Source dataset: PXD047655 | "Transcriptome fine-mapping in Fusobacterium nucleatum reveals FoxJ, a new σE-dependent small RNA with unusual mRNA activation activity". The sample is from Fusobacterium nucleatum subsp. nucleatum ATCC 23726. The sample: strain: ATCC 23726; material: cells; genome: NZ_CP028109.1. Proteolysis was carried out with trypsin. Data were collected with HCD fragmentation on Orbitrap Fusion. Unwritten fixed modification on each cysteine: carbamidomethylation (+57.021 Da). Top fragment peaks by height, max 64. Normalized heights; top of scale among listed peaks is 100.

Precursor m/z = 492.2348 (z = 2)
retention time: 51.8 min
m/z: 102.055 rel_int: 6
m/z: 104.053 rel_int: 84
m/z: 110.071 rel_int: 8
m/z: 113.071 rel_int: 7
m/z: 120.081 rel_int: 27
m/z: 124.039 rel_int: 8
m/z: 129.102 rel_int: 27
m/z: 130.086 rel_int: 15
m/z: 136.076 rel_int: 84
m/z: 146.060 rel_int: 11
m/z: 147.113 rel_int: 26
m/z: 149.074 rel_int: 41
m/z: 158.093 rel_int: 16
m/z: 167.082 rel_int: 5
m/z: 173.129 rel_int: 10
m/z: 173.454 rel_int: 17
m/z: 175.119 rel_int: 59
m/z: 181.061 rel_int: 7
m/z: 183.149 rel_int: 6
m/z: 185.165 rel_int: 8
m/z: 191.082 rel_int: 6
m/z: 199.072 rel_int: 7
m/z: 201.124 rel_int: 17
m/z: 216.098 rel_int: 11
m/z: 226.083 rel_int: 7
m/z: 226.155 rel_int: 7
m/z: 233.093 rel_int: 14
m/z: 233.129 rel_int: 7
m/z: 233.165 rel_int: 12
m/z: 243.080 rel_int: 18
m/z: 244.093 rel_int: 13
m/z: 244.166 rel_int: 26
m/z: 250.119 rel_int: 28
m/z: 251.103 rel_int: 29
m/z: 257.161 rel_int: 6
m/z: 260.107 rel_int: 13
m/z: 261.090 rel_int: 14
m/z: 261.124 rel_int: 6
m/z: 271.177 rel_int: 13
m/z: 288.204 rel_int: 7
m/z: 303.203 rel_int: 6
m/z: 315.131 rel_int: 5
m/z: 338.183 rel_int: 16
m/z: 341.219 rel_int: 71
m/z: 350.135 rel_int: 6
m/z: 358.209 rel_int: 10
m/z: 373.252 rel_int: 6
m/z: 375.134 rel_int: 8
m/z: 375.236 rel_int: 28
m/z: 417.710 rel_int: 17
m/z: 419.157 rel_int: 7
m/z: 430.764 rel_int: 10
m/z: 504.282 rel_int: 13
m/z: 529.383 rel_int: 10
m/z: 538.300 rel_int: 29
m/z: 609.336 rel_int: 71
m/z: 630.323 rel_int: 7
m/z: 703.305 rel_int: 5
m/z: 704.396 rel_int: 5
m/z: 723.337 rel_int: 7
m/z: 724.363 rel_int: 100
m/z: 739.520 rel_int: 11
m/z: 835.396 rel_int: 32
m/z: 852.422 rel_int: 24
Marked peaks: imm M 104.053 | imm Y 136.076 | y1-NH3 158.093 | int. SL-CO 173.129 | y1 175.119 | int. SL 201.124 | int. QD-CO 216.098 | int. YS-H2O 233.093 | b2-NH3 243.080 | int. QD 244.093 | int. YS 251.103 | b2 260.107 | y2-NH3 271.177 | y2 288.204 | int. QDA 315.131 | int. DAY 350.135 | y3-NH3 358.209 | b3 375.134 | y3 375.236 | y7-H2O^2 417.710 | y4 538.300 | y5 609.336 | y6 724.363 | y7-NH3 835.396 | y7 852.422
Hits:
#1 MQDAYSLR: 99%
Modified residues: none; Bonds covered: 7 of 7; Protein match: Histidine ammonia-lyase 2 (hutH2, Q8RDU4); Location: 276-283; Organism: Fusobacterium nucleatum